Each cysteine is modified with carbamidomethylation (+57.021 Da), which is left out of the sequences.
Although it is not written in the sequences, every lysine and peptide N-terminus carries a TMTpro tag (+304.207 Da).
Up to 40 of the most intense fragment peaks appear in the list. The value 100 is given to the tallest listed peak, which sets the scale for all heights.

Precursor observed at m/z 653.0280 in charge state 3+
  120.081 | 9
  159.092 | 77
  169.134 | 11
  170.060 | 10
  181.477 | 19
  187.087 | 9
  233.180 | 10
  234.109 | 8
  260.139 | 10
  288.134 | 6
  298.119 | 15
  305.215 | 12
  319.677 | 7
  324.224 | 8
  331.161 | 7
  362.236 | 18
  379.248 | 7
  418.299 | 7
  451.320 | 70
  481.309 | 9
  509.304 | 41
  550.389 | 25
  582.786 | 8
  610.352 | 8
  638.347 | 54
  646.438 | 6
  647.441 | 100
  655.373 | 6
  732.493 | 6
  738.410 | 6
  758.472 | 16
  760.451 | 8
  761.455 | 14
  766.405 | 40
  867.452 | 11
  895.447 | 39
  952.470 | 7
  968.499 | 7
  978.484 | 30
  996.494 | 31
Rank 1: GFEQETWQPVK - high
Modifications: only the fixed ones | Elemental formula: C78[13C]14H139N17[15N]4O25 | Calculated mass: 1956.0602 Da | Error: +1.0 ppm | Bond coverage: 9 of 10 | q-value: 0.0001 | Measured neutral mass: 1956.062 Da
Annotated peaks: 647.441 = y3, 159.092 = immonium W, 451.320 = y1, 638.347 = b3, 509.304 = b2, 766.405 = b4, 895.447 = b5, 996.494 = b6, 978.484 = b6-H2O, 550.389 = y2, 362.236 = b1, 758.472 = y4-NH3, 305.215 = tag ion, 867.452 = a5, 260.139 = int. TW-CO, 481.309 = a2, 120.081 = immonium F, 610.352 = a3, 324.224 = y3++, 968.499 = a6, 738.410 = a4, 288.134 = int. TW

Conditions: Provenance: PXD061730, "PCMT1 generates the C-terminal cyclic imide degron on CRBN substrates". Species listed for the study: Homo sapiens and Mus musculus. Digestion was done with trypsin. Instrument: Orbitrap Eclipse, HCD.